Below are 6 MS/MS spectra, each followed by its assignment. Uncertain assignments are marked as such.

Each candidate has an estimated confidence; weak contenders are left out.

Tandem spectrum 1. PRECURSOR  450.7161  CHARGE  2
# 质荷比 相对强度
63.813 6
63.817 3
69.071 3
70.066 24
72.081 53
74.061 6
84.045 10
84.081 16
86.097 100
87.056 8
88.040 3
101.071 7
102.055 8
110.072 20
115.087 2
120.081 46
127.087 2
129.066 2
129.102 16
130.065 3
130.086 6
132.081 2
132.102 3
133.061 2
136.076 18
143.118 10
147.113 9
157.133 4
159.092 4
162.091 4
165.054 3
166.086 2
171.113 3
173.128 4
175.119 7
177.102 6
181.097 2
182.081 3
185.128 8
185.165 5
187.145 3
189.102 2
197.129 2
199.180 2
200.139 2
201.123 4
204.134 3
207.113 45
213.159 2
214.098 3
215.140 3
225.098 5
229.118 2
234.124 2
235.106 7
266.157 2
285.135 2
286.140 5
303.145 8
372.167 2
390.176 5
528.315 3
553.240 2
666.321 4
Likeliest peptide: SFLYSHF
ID confidence: tentative, 60%
Runners-up: none of these (tentative, 40%)
Ion assignments: 86.097 = imm. L/I, 110.072 = imm. H, 120.081 = imm. F, 136.076 = imm. Y, 166.086 = y1, 207.113 = a2, 225.098 = internal SH, 235.106 = b2, 285.135 = y2-H2O, 303.145 = y2, 372.167 = y3-H2O, 390.176 = y3, 553.240 = y4, 666.321 = y5

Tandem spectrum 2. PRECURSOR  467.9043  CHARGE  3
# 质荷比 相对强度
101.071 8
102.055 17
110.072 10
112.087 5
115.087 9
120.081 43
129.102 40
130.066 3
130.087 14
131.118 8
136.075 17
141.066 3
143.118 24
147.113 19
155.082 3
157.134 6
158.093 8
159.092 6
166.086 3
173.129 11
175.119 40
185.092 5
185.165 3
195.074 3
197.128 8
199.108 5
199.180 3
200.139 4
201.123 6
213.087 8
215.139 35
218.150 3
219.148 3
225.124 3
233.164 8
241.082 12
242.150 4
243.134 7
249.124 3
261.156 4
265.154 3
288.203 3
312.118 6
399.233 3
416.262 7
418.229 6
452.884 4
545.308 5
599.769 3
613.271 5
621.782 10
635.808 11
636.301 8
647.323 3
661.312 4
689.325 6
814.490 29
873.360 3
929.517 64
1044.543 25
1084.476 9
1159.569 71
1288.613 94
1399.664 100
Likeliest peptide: LEDDDRLEQIR
ID confidence: firm, 99%
Runners-up: none found
Share of listed intensity explained: 49%
From protein: Tryptophan--tRNA ligase, cytoplasmic (Wars1, P32921)
Species: Mus musculus
Ion assignments: 101.071 = imm. Q, 102.055 = imm. E, 112.087 = imm. R-NH3, 158.093 = y1-NH3, 175.119 = y1, 215.139 = a2, 225.124 = b2-H2O, 242.150 = internal QI, 243.134 = b2, 288.203 = y2, 399.233 = y3-NH3, 416.262 = y3, 545.308 = y4, 635.808 = y10-H2O²⁺, 636.301 = y10-NH3²⁺, 814.490 = y6, 929.517 = y7, 1044.543 = y8, 1159.569 = y9, 1288.613 = y10

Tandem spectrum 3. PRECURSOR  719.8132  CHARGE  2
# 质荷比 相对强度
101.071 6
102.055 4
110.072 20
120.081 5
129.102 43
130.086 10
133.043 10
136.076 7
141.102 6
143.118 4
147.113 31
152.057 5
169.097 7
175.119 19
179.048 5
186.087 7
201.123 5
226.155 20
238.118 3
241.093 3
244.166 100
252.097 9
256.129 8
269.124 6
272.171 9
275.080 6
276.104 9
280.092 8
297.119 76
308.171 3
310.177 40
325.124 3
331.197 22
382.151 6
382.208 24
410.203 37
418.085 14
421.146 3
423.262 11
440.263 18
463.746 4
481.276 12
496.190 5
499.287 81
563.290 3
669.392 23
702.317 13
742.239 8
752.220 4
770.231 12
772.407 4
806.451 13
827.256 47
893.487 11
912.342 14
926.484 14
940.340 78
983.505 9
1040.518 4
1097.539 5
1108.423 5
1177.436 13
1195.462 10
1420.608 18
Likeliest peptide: C[+57.0215]NC[+57.0215]Q[-17.0265]SHGIPASPK
ID confidence: tentative, 55%
Runners-up: C[+57.0215]N[-17.0265]C[+57.0215]QSHGIPASPK (speculative, 20%); none of these (speculative, 25%)
The site of the modification is ambiguous.
Ion assignments (top candidate): 110.072 = imm. H, 129.102 = y1-H2O, 130.086 = y1-NH3, 133.043 = a1, 141.102 = internal PA-CO, 147.113 = y1, 169.097 = internal PA, 226.155 = y2-H2O, 238.118 = internal PAS-H2O, 244.166 = y2, 256.129 = internal PAS, 275.080 = b2, 308.171 = internal HGI, 331.197 = y3, 418.085 = b3-NH3, 481.276 = y5-H2O, 499.287 = y5, 669.392 = y7, 742.239 = a6, 752.220 = b6-H2O, 770.231 = b6, 806.451 = y8, 827.256 = b7, 893.487 = y9, 912.342 = a8, 940.340 = b8, 1108.423 = b10, 1195.462 = b11

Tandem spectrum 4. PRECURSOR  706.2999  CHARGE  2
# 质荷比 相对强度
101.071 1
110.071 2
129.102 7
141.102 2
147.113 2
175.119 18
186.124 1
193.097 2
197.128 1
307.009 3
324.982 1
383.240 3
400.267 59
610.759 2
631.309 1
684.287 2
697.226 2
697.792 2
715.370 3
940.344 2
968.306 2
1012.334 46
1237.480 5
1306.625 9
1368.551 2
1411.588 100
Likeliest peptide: no peptide assigned

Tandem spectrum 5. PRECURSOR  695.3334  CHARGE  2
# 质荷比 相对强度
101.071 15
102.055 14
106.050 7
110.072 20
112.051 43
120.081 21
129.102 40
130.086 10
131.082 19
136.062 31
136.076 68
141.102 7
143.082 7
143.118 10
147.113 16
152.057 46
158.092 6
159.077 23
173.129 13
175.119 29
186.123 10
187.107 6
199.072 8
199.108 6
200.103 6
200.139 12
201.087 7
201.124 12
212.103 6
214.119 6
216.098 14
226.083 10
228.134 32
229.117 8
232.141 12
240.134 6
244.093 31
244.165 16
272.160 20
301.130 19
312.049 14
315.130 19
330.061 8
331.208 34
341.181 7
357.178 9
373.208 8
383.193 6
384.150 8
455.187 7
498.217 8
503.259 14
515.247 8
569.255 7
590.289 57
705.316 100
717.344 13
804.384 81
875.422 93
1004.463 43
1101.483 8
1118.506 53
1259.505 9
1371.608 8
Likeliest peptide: SAINEAVDSGDVGR
ID confidence: firm, 99%
Runners-up: none found
Share of listed intensity explained: 60%
From protein: Ras GTPase-activating-like protein IQGAP1 (Iqgap1, Q9JKF1)
Species: Mus musculus
Ion assignments: 102.055 = imm. E, 131.082 = a2, 158.092 = y1-NH3, 159.077 = b2, 175.119 = y1, 200.139 = internal IN-CO, 201.087 = internal EA, 216.098 = internal NE-CO, 226.083 = internal NE-H2O, 228.134 = internal IN, 232.141 = y2, 244.093 = internal NE, 244.165 = a3, 272.160 = b3, 315.130 = internal NEA, 331.208 = y3, 357.178 = internal INE, 498.217 = b5-NH3, 503.259 = y5, 515.247 = b5, 569.255 = b6-NH3, 590.289 = y6, 705.316 = y7, 804.384 = y8, 875.422 = y9, 1004.463 = y10, 1101.483 = y11-NH3, 1118.506 = y11

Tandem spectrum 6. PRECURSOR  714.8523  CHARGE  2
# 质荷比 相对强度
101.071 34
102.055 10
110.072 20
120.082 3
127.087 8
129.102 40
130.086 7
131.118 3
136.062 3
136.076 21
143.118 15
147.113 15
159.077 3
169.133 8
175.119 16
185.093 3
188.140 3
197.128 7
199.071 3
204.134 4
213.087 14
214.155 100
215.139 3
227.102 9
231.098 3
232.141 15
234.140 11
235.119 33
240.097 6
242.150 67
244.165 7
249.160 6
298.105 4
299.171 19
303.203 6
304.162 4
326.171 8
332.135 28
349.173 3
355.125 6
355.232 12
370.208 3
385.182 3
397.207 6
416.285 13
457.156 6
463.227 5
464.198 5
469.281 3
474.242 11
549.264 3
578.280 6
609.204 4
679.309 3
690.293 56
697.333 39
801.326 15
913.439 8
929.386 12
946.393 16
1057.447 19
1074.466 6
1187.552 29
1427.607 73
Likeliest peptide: [+57.0215]-ALLQQQPEDDSK
ID confidence: fair, 70%
Runners-up: none of these (speculative, 30%)
Ion assignments: 101.071 = a1, 102.055 = imm. E, 129.102 = y1-H2O, 130.086 = y1-NH3, 147.113 = y1, 214.155 = a2, 227.102 = internal PE, 242.150 = b2, 349.173 = y3, 355.232 = b3, 370.208 = internal LQQ, 385.182 = internal QQQ, 457.156 = internal PEDD, 464.198 = y4, 690.293 = y6, 801.326 = y7-NH3, 929.386 = y8-NH3, 1057.447 = y9-NH3, 1074.466 = y9, 1187.552 = y10

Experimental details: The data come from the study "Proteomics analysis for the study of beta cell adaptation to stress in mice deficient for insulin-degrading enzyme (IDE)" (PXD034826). The sample derives from Mus musculus. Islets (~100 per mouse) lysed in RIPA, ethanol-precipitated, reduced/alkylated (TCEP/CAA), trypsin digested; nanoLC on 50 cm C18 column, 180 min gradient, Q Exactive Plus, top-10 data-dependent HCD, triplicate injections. Proteins were digested with trypsin. Where isotope peaks gave a fragment's charge, it was converted to its singly charged m/z.